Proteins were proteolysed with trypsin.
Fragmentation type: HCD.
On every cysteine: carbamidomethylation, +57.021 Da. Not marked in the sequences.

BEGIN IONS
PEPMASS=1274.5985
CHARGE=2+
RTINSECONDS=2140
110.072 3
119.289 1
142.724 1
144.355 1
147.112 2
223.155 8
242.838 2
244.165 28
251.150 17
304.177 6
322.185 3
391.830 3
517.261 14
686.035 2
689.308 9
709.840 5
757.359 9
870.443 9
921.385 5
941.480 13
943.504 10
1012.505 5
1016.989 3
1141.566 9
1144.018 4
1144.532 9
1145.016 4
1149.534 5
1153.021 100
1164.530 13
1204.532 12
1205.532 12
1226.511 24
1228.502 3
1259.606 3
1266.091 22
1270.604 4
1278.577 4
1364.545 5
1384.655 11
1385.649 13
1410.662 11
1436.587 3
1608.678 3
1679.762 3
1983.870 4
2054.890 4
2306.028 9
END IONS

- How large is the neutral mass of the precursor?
  The calculation (m/z − 1.00728) × 2 returns 2547.182 Da.

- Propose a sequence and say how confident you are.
  #1 HLATGNYLAAEENPSYKGDASDPK | 99%

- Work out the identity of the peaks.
  147.112 y1
244.165 y2
517.261 y5
689.308 y7
1278.577 y12
1149.534 y22^2+
251.150 b2
322.185 b3
757.359 b7
870.443 b8
941.480 b9
1012.505 b10
1141.566 b11
1270.604 b12
1384.655 b13
1153.021 b22^2+
304.177 b3-H2O
1144.018 b22-H2O^2+
223.155 a2
1266.091 prec-NH3^2+
110.072 H immonium
1385.649 b13 M+1

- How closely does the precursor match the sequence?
  The calculated m/z is 1274.6012, so the error is -2.1 ppm.